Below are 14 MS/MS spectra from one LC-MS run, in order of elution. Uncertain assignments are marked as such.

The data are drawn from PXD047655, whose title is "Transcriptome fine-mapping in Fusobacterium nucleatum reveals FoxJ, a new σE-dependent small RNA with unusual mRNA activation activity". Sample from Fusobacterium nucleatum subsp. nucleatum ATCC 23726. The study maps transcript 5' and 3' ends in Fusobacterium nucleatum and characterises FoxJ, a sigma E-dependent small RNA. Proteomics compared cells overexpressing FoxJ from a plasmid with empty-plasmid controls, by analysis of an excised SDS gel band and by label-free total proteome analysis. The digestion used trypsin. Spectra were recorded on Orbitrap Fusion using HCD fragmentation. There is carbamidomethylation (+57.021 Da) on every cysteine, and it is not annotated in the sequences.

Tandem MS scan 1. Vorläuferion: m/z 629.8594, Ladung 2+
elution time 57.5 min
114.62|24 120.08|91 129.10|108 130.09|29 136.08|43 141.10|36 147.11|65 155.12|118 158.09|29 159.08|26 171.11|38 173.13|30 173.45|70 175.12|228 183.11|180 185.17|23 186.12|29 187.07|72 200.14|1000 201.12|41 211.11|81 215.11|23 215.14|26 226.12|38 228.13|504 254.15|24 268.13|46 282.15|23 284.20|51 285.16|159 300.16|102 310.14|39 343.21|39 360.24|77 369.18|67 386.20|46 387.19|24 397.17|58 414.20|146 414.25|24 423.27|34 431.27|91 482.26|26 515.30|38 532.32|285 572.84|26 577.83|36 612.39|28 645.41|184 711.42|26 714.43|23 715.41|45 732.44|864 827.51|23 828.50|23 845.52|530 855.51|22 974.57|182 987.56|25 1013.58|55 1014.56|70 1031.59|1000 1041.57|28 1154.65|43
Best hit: NLGEISITAGKR [99%]
Identified fragments: 158.09 = y1-17, 159.08 = internal GE-28, 171.11 = internal LG, 173.13 = internal IS-28, 175.12 = y1, 183.11 = internal IS-18, 186.12 = internal GK, 187.07 = internal GE, 200.14 = a2, 201.12 = internal IS, 211.11 = b2-17, 215.14 = internal IT, 228.13 = b2, 268.13 = b3-17, 282.15 = internal LGE-18, 285.16 = b3, 300.16 = internal LGE, 343.21 = y3-17, 360.24 = y3, 386.20 = a4, 387.19 = internal GEIS, 397.17 = b4-17, 414.20 = b4, 414.25 = y4-17, 423.27 = y8^2, 431.27 = y4, 515.30 = y5-17, 532.32 = y5, 572.84 = y11^2, 645.41 = y6, 714.43 = y7-18, 715.41 = y7-17, 732.44 = y7, 827.51 = y8-18, 828.50 = y8-17, 845.52 = y8, 974.57 = y9, 1013.58 = y10-18, 1014.56 = y10-17, 1031.59 = y10

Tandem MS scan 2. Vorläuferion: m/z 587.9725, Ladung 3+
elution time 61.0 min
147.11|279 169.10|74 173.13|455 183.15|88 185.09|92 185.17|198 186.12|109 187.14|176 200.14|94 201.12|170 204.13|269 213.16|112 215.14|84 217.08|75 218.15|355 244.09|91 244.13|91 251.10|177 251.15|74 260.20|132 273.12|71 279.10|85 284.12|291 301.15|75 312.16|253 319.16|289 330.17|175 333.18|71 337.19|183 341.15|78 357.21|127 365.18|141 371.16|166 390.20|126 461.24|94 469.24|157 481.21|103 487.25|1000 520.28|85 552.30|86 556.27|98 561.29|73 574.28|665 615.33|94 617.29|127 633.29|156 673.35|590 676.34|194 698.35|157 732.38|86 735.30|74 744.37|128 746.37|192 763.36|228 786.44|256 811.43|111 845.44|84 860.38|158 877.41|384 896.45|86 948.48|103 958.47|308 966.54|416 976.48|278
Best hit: KIDYNENVIVSPADGK [99%]
Identified fragments: 147.11 = y1, 169.10 = internal PA, 185.09 = internal SP, 185.17 = internal VI-28, 186.12 = y2-18, 204.13 = y2, 213.16 = internal VI, 244.09 = internal NE, 244.13 = y5^2, 251.10 = internal DY-28, 279.10 = internal DY, 284.12 = internal PAD, 301.15 = y3-18, 319.16 = y3, 341.15 = internal PADG, 357.21 = b3, 371.16 = internal SPAD, 390.20 = y4, 469.24 = y5-18, 487.25 = y5, 520.28 = b4, 556.27 = y6-18, 574.28 = y6, 617.29 = b5-17, 673.35 = y7, 763.36 = b6, 786.44 = y8, 860.38 = b7-17, 877.41 = b7, 948.48 = a8, 958.47 = b8-18, 976.48 = b8

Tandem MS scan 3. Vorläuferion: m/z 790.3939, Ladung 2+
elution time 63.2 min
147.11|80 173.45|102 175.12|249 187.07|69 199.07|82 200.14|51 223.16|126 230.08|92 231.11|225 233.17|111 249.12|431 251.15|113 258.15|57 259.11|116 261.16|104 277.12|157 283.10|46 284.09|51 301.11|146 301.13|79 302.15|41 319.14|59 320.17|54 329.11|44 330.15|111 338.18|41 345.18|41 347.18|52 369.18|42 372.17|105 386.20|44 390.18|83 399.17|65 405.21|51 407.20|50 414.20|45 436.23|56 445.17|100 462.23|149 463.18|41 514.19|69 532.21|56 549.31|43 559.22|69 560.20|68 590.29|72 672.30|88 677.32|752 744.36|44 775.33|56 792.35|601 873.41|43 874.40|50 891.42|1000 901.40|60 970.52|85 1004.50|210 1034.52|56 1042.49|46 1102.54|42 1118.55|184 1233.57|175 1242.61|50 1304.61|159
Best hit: VTHSIADSYCLSVK [60%]
Identified fragments: 147.11 = y1, 320.17 = b3-18, 338.18 = b3, 407.20 = b4-18, 1042.49 = y9, 1242.61 = y11
Probable second peptide in the scan: EFADNIVDSQGTER [z=2] - 175.12 = y1, 277.12 = b2, 462.23 = y4, 463.18 = b4, 590.29 = y5, 677.32 = y6, 792.35 = y7, 891.42 = y8, 1004.50 = y9, 1118.55 = y10, 1233.57 = y11, 1304.61 = y12

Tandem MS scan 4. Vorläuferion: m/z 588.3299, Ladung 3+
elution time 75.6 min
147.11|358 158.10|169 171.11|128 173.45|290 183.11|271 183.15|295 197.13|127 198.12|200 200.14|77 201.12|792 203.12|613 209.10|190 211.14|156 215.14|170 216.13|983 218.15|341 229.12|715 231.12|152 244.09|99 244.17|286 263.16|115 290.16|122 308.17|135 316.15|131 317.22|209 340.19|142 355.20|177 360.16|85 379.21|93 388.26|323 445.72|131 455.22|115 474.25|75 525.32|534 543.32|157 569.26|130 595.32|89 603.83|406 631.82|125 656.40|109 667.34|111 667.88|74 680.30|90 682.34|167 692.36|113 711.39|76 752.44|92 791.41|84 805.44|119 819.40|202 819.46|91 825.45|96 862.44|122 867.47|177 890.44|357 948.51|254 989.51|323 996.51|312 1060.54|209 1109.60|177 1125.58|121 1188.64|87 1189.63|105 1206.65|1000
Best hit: IDLSKPLEDNIHAVAK [99%]
Identified fragments: 147.11 = y1, 171.11 = internal AV, 183.15 = internal PL-28, 198.12 = internal SK-18, 200.14 = y2-18, 201.12 = a2, 209.10 = internal HA, 211.14 = internal PL, 216.13 = internal SK, 218.15 = y2, 229.12 = b2, 263.16 = y5^2, 308.17 = internal HAV, 316.15 = internal DLS, 317.22 = y3, 340.19 = internal PLE, 379.21 = internal HAVA, 388.26 = y4, 455.22 = internal PLED, 525.32 = y5, 569.26 = internal PLEDN, 595.32 = y11-17^2, 603.83 = y11^2, 667.88 = y12^2, 682.34 = internal PLEDNI, 711.39 = y13^2, 752.44 = y7, 825.45 = y15^2, 867.47 = y8, 996.51 = y9, 1109.60 = y10, 1125.58 = b10, 1188.64 = y11-18, 1189.63 = y11-17, 1206.65 = y11

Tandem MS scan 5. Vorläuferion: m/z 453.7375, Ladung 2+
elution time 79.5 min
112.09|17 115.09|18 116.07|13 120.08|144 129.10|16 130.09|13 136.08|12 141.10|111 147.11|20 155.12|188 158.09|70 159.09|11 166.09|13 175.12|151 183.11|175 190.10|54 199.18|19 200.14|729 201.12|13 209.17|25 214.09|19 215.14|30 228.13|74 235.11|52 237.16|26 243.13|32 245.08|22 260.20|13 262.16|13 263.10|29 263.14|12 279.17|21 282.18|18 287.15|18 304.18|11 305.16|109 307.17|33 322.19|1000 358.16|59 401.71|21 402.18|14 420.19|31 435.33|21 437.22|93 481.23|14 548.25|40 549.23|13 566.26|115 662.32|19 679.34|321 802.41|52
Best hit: NILEDFR [99%]
Identified fragments: 112.09 = imm. R-17, 120.08 = imm. F, 158.09 = y1-17, 175.12 = y1, 200.14 = a2, 215.14 = internal LE-28, 228.13 = b2, 235.11 = internal DF-28, 243.13 = internal LE, 245.08 = internal ED, 263.10 = internal DF, 304.18 = y2-18, 305.16 = y2-17, 322.19 = y2, 358.16 = internal LED, 420.19 = y3-17, 437.22 = y3, 548.25 = y4-18, 549.23 = y4-17, 566.26 = y4, 662.32 = y5-17, 679.34 = y5

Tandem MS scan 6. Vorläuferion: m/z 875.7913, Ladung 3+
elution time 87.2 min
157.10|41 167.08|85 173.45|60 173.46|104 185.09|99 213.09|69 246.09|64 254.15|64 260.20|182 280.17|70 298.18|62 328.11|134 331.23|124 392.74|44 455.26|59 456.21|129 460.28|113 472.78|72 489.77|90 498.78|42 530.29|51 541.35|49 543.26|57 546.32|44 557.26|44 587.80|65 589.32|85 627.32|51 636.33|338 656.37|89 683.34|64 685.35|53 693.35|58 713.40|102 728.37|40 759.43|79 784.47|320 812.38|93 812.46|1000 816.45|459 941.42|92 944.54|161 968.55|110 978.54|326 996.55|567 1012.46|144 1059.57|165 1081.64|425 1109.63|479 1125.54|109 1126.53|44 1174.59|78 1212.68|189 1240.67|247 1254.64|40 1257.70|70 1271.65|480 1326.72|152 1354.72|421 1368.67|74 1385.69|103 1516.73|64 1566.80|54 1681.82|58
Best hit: GTIIRDGVPSIMNPDDKGGLEEALK [99%]
Identified fragments: 157.10 = internal GV, 167.08 = internal PS-18, 185.09 = internal PS, 213.09 = internal PD, 246.09 = internal MN, 254.15 = b3-18, 260.20 = y2, 280.17 = internal PSI-18, 298.18 = internal PSI, 328.11 = internal PDD, 331.23 = y3, 455.26 = b9^2, 456.21 = internal PDDK, 460.28 = y4, 472.78 = y9^2, 489.77 = b10-18^2, 498.78 = b10^2, 530.29 = y10^2, 541.35 = b5, 543.26 = internal PSIMN, 546.32 = b11-18^2, 587.80 = y11^2, 589.32 = y5, 627.32 = y12-18^2, 636.33 = y12^2, 656.37 = b6, 693.35 = y13^2, 713.40 = b7, 759.43 = y7, 784.47 = a8, 812.46 = b8, 816.45 = y8, 944.54 = y9, 968.55 = a10, 978.54 = b10-18, 996.55 = b10, 1059.57 = y10, 1081.64 = a11, 1109.63 = b11, 1174.59 = y11, 1212.68 = a12, 1240.67 = b12, 1271.65 = y12, 1326.72 = a13, 1354.72 = b13, 1368.67 = y13-17, 1385.69 = y13, 1516.73 = y14, 1566.80 = b15, 1681.82 = b16

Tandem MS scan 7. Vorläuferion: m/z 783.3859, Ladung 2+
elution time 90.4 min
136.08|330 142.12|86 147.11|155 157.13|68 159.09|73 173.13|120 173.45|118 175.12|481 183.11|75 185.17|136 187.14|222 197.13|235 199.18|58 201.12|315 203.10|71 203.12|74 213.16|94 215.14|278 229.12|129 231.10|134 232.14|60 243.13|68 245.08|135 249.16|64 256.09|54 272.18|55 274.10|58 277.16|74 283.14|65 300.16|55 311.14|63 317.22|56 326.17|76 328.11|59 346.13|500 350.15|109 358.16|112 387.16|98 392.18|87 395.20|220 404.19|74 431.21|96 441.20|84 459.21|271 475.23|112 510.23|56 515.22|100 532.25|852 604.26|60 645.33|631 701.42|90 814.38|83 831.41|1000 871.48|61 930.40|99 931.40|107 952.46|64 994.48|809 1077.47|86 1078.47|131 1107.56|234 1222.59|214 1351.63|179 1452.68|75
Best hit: ITEDLYWIGANDR [99%]
Identified fragments: 136.08 = imm. Y, 159.09 = imm. W, 175.12 = y1, 187.14 = a2, 197.13 = b2-18, 201.12 = internal DL-28, 203.10 = internal TE-28, 215.14 = b2, 229.12 = internal DL, 231.10 = internal TE, 245.08 = internal ED, 249.16 = internal LY-28, 277.16 = internal LY, 326.17 = b3-18, 328.11 = internal TED-18, 346.13 = internal TED, 350.15 = internal YW, 358.16 = internal EDL, 387.16 = y3-17, 392.18 = internal DLY, 404.19 = y3, 431.21 = a4, 441.20 = b4-18, 459.21 = b4, 475.23 = y4, 515.22 = y5-17, 532.25 = y5, 645.33 = y6, 814.38 = y7-17, 831.41 = y7, 994.48 = y8, 1107.56 = y9, 1222.59 = y10, 1351.63 = y11, 1452.68 = y12

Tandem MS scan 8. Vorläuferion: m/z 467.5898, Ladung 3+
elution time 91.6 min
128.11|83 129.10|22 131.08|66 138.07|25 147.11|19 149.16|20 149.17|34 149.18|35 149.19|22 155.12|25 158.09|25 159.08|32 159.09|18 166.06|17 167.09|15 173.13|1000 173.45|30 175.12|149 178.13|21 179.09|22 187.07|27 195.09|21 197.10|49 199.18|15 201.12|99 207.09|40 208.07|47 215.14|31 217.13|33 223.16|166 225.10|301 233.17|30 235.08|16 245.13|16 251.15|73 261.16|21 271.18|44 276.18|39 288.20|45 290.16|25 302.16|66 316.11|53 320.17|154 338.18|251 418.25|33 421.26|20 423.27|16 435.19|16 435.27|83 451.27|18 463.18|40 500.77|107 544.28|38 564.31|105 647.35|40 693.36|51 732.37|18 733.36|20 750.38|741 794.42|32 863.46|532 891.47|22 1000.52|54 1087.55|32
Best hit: SIISHIGEEFIR [99%]
Identified fragments: 158.09 = y1-17, 159.08 = internal GE-28, 173.13 = a2, 175.12 = y1, 187.07 = internal GE, 197.10 = internal SH-28, 201.12 = b2, 207.09 = internal SH-18, 223.16 = internal HI-28, 225.10 = internal SH, 233.17 = internal FI-28, 251.15 = internal HI, 261.16 = internal FI, 271.18 = y2-17, 288.20 = y2, 316.11 = internal GEE, 320.17 = internal ISH-18, 338.18 = internal ISH, 418.25 = y3-17, 435.27 = y3, 451.27 = internal IISH, 463.18 = internal GEEF, 500.77 = y8^2, 544.28 = y9^2, 564.31 = y4, 693.36 = y5, 732.37 = y6-18, 733.36 = y6-17, 750.38 = y6, 863.46 = y7, 1000.52 = y8, 1087.55 = y9

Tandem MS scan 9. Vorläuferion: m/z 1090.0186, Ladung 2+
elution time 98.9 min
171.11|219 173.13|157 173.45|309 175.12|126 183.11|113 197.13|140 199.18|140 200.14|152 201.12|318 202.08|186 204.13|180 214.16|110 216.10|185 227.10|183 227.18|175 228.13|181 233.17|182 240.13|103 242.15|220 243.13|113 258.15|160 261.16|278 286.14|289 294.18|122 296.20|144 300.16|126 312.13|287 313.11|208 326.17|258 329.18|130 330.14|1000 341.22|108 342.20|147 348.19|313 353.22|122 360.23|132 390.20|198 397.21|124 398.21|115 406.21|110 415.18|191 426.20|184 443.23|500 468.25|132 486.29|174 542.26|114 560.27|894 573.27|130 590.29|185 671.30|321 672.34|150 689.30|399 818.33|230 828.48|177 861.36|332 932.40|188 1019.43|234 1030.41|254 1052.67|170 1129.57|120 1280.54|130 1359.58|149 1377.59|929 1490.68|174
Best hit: NSQIFVLPGGFSAGDEPDGSGK [99%]
Identified fragments: 202.08 = b2, 204.13 = y2, 214.16 = internal QI-28, 216.10 = internal SQ, 227.10 = internal EP, 233.17 = internal IF-28, 242.15 = internal QI, 261.16 = internal IF, 312.13 = b3-18, 313.11 = b3-17, 329.18 = internal SQI, 330.14 = b3, 348.19 = y4, 360.23 = internal IFV, 426.20 = b4-17, 443.23 = b4, 542.26 = y6-18, 560.27 = y6, 573.27 = b5-17, 590.29 = b5, 671.30 = y7-18, 672.34 = b6-17, 861.36 = y9, 932.40 = y10, 1019.43 = y11, 1280.54 = y14, 1359.58 = y15-18, 1377.59 = y15, 1490.68 = y16

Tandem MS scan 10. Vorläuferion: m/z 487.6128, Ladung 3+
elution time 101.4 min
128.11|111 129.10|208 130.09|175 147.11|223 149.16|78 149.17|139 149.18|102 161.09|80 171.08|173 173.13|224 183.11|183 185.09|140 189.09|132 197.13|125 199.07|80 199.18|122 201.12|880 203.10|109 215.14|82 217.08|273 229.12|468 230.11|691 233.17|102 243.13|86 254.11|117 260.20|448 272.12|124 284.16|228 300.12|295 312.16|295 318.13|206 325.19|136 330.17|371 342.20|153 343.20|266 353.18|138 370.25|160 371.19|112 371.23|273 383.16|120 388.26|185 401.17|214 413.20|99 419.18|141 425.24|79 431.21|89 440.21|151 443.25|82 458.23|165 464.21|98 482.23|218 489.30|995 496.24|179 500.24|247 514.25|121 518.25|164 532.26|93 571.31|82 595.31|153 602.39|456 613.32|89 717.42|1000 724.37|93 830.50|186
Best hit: VTTSELLDITQLK [99%]
Identified fragments: 129.10 = y1-18, 130.09 = y1-17, 147.11 = y1, 161.09 = internal TS-28, 171.08 = internal TS-18, 173.13 = a2, 183.11 = b2-18, 185.09 = internal TT-18, 189.09 = internal TS, 197.13 = internal IT-18, 199.07 = internal SE-18, 201.12 = b2, 203.10 = internal TT, 215.14 = internal IT, 217.08 = internal SE, 229.12 = internal LD, 230.11 = internal TQ, 243.13 = internal EL, 260.20 = y2, 284.16 = b3-18, 300.12 = internal TSE-18, 312.16 = internal SEL-18, 318.13 = internal TSE, 325.19 = internal ITQ-18, 330.17 = internal SEL, 342.20 = internal LLD, 343.20 = internal ITQ, 370.25 = y3-18, 371.19 = b4-18, 371.23 = y3-17, 388.26 = y3, 419.18 = internal TTSE, 431.21 = internal TSEL, 443.25 = internal SELL, 458.23 = internal DITQ, 489.30 = y4, 500.24 = b5-18, 518.25 = b5, 602.39 = y5, 613.32 = b6-18, 717.42 = y6, 830.50 = y7

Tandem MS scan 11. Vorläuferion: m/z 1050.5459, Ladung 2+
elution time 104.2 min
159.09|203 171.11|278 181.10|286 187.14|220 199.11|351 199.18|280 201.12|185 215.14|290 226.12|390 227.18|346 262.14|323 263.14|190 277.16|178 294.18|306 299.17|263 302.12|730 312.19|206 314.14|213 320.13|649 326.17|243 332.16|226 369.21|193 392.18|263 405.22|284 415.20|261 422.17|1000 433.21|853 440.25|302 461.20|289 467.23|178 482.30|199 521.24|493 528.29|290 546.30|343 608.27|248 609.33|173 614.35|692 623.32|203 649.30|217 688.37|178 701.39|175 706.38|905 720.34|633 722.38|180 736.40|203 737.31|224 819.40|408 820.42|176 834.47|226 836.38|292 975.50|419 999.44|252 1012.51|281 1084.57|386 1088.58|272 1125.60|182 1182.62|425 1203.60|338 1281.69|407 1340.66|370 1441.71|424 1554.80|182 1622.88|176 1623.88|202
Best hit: TSMLLITHDLGVVAQVCDK [99%]
Identified fragments: 171.11 = internal LG, 187.14 = internal IT-28, 199.18 = internal LL-28, 215.14 = internal IT, 227.18 = internal LL, 262.14 = y2, 299.17 = internal VAQ, 302.12 = b3-18, 320.13 = b3, 332.16 = internal SML, 405.22 = a4, 415.20 = b4-18, 422.17 = y3, 433.21 = b4, 467.23 = internal ITHD, 521.24 = y4, 528.29 = b5-18, 546.30 = b5, 649.30 = y5, 720.34 = y6, 819.40 = y7, 975.50 = y9, 1012.51 = b9, 1088.58 = y10, 1125.60 = b10, 1182.62 = b11, 1203.60 = y11, 1281.69 = b12, 1340.66 = y12, 1441.71 = y13, 1554.80 = y14

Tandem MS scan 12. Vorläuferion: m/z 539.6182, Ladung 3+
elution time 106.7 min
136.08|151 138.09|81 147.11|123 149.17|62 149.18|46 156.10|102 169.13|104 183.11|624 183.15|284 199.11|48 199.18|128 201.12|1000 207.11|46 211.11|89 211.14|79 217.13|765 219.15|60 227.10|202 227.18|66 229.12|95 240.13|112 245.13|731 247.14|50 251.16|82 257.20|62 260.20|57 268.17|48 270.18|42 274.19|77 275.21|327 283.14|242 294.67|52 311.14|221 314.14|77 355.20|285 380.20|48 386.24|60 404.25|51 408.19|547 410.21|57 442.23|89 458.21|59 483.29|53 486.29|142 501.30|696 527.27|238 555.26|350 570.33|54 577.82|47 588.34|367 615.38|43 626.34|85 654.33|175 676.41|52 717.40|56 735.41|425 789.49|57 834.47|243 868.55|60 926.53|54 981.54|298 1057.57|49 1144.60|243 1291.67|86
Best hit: EVPFYFVFSPEKK [99%]
Identified fragments: 136.08 = imm. Y, 147.11 = y1, 201.12 = a2, 211.11 = b2-18, 229.12 = b2, 251.16 = y4^2, 257.20 = y2-18, 275.21 = y2, 294.67 = y5^2, 314.14 = internal SPE, 355.20 = internal PEK, 386.24 = y3-18, 404.25 = y3, 408.19 = internal PFY, 410.21 = internal YFV, 442.23 = internal SPEK, 458.21 = internal FYF, 483.29 = y4-18, 501.30 = y4, 555.26 = internal PFYF, 570.33 = y5-18, 588.34 = y5, 654.33 = internal PFYFV, 717.40 = y6-18, 735.41 = y6, 834.47 = y7, 981.54 = y8, 1144.60 = y9, 1291.67 = y10

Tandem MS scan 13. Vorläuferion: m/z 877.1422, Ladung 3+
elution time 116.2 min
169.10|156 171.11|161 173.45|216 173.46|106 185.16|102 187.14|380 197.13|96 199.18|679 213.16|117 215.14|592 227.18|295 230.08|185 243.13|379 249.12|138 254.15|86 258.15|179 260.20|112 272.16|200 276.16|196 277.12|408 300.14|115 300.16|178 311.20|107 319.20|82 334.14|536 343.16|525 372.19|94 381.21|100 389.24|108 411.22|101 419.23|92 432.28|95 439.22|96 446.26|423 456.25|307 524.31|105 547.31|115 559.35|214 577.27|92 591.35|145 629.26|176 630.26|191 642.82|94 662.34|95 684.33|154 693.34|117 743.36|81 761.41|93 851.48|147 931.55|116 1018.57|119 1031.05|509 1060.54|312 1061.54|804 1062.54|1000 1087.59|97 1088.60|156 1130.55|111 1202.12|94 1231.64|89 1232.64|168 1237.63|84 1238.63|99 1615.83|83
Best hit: LLNDLPFDERVEGTVATTVIGIEK [90%]
Identified fragments: 199.18 = a2, 227.18 = b2, 254.15 = internal TVA-18, 258.15 = y2-18, 272.16 = internal TVA, 276.16 = y2, 300.16 = internal GIE, 343.16 = internal LND, 389.24 = y3, 439.22 = b4-17, 446.26 = y4, 456.25 = b4, 559.35 = y5, 851.48 = y16^2, 931.55 = y9, 1031.05 = y19^2, 1087.59 = y20^2, 1202.12 = y22^2

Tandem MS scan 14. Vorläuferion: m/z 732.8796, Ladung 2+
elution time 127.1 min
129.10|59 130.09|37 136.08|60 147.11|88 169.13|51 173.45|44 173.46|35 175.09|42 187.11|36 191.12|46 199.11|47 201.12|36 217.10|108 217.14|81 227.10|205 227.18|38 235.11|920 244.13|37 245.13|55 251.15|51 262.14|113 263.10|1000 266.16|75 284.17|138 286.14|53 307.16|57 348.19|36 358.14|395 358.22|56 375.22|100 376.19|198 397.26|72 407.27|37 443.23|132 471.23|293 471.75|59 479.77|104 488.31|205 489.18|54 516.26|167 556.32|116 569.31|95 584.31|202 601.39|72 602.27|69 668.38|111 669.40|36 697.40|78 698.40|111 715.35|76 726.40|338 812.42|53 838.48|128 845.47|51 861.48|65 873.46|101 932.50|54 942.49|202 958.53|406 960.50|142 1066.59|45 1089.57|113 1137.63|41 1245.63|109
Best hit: DFIMPEMILLDK [99%]
Identified fragments: 129.10 = y1-18, 130.09 = y1-17, 147.11 = y1, 199.11 = internal PE-28, 217.14 = internal IM-28, 227.10 = internal PE, 227.18 = internal IL, 235.11 = a2, 244.13 = y2-18, 245.13 = internal IM, 262.14 = y2, 263.10 = b2, 348.19 = a3, 358.14 = internal MPE, 358.22 = internal MIL, 375.22 = y3, 376.19 = b3, 471.23 = internal IMPE, 479.77 = y8^2, 488.31 = y4, 489.18 = internal MPEM, 584.31 = internal PEMIL, 601.39 = y5, 697.40 = internal PEMILL, 861.48 = y7, 958.53 = y8, 1089.57 = y9